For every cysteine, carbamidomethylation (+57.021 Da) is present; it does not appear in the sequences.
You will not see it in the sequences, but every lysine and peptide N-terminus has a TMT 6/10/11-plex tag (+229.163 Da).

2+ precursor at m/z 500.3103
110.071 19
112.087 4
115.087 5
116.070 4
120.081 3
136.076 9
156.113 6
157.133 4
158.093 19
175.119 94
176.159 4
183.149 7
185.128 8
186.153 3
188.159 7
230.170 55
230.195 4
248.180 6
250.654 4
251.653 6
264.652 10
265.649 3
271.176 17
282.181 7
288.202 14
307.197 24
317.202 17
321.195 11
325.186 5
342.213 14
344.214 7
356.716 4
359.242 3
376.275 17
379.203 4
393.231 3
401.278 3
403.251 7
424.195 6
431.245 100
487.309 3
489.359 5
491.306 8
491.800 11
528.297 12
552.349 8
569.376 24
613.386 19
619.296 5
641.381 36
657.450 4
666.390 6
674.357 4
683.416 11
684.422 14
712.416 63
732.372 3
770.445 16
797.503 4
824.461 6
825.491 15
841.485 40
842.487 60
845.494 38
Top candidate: SNPIALR - almost certain, 98%
Mods: only the fixed ones | Precursor error: -1.5 ppm | Intensity explained: 60% | Bond coverage: 6 of 6 | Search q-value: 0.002 | Observed mass: 998.606 Da
Fragment assignments:
110.071 19 none
112.087 4 Imm-R-NH3
115.087 5 none
116.070 4 none
120.081 3 none
136.076 9 none
156.113 6 none
157.133 4 internal IA-CO
158.093 19 y1-NH3+
175.119 94 y1+
176.159 4 none
183.149 7 none
185.128 8 internal IA
186.153 3 none
188.159 7 none
230.170 55 tag ion
230.195 4 none
248.180 6 none
250.654 4 none
251.653 6 none
264.652 10 none
265.649 3 none
271.176 17 y2-NH3+
282.181 7 internal PIA
288.202 14 y2+
307.197 24 none
317.202 17 b1+
321.195 11 none
325.186 5 internal NPI
342.213 14 y6++
344.214 7 none
356.716 4 none
359.242 3 y3+
376.275 17 none
379.203 4 none
393.231 3 none
401.278 3 none
403.251 7 a2+
424.195 6 none
431.245 100 b2+
487.309 3 none
489.359 5 none
491.306 8 precursor-H2O++
491.800 11 precursor-NH3++
528.297 12 b3+
552.349 8 y5-NH3+
569.376 24 y5+
613.386 19 a4+
619.296 5 none
641.381 36 b4+
657.450 4 none
666.390 6 y6-NH3+
674.357 4 none
683.416 11 y6+
684.422 14 a5+
712.416 63 b5+
732.372 3 none
770.445 16 none
797.503 4 none
824.461 6 none
825.491 15 none
841.485 40 none
842.487 60 none
845.494 38 none

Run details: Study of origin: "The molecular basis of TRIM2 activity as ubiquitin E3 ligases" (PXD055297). The study covers Homo sapiens and Mus musculus. Sample conditions: method: TMT isobaric labelling, high pH reversed-phase fractionation, nanoLC-MS/MS DDA; fraction: fraction 10. Digestion: trypsin. The data were collected using HCD fragmentation.